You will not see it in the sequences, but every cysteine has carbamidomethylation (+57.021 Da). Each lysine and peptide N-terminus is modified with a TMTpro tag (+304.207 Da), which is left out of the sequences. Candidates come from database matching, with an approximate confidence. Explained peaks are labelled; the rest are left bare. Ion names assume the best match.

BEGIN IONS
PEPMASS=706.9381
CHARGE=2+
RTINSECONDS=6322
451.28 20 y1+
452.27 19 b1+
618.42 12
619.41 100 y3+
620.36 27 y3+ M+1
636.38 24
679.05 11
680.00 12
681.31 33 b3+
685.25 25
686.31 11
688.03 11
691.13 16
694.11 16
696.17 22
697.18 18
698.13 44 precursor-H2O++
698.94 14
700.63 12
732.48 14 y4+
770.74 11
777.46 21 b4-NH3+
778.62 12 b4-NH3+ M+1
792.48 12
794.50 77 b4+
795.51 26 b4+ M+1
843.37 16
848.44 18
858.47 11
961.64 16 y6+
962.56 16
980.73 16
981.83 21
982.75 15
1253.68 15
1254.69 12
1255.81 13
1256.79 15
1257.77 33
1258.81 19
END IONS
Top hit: FTQIPAK
Certainty: strong, 90%
Competing matches: n/a
Mods: only the fixed ones
Chemical formula: C54[13C]14H111N11[15N]4O16
Share of listed intensity explained: 48%
Protein: Calmodulin-regulated spectrin-associated protein 3 (CAMSAP3, Q9P1Y5)
Residues: 1211-1217
Taxon: Homo sapiens

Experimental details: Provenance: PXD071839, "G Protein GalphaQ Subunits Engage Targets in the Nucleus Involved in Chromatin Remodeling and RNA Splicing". Source organism: Homo sapiens. Experimental condition: strain: HEK293A; material: cells; extract: streptavidin pulldown of biotinylated proteins; multiplexed conditions: Galphaq(Q209L)-TurboID, Galphaq(wild type)-TurboID, TurboID-CaaX control. Cleaved with trypsin. Instrument used: Orbitrap Fusion. Fragmentation used: CID. Fragment m/z values are accurate only to about 0.5.